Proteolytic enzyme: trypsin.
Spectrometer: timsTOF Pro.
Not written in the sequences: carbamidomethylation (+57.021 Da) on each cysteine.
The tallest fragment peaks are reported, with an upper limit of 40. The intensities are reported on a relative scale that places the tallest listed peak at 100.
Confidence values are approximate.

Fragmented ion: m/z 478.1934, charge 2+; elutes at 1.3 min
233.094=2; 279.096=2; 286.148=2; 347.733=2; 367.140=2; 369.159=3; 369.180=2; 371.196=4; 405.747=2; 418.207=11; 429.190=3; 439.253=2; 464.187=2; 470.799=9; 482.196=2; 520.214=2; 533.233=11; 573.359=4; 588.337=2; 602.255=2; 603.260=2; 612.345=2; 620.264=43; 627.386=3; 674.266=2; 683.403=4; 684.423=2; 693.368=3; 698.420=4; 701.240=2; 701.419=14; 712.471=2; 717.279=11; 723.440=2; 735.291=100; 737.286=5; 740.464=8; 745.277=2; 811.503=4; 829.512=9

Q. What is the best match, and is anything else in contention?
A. GYDSDNER
Match confidence: 98%

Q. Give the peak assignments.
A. internal YD at 279.096, y2-H2O at 286.148, y3 at 418.207, y4 at 533.233, y5-H2O at 602.255, y5 at 620.264, y6-H2O at 717.279, y6 at 735.291

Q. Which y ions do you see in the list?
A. y3, y4, y5 and y6.

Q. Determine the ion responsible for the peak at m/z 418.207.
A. Identity of m/z 418.207: y3 - the last 3 residues (NER), charge 1+.

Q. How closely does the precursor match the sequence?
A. Using the theoretical m/z of 478.1912, one obtains an error of +4.5 ppm.